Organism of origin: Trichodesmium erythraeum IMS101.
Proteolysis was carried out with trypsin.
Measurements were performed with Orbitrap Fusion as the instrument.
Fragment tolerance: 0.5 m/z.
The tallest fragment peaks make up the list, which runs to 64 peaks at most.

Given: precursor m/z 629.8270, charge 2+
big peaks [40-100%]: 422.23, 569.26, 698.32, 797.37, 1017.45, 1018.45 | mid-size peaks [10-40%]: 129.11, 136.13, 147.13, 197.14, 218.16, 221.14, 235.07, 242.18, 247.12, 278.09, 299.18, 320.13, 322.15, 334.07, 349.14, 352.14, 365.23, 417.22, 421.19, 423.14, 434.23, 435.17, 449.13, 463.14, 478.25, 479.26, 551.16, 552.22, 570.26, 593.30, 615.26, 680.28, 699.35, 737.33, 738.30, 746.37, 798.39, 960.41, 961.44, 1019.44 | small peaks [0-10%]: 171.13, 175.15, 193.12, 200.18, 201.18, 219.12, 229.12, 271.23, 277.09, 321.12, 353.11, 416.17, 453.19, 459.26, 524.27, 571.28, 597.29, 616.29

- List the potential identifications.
  GAIGYVEFGFAK
Conf.: 99%

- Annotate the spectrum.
  1017.45: y9
569.26: y5
797.37: y7
698.32: y6
422.23: y4
1018.45: y9 M+1
960.41: y8
136.13: Imm-Y
798.39: y7 M+1
570.26: y5 M+1
699.35: y6 M+1
365.23: y3
423.14: y4 M+1
680.28: y6-H2O
218.16: y2
129.11: b2 or y1-H2O
961.44: y8 M+1
242.18: b3
434.23: a5
299.18: b4
147.13: y1
200.18: y2-H2O
271.23: a4

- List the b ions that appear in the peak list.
  b3 and b4.

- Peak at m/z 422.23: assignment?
  m/z 422.23 is y4: the last 4 residues (GFAK), charge 1+.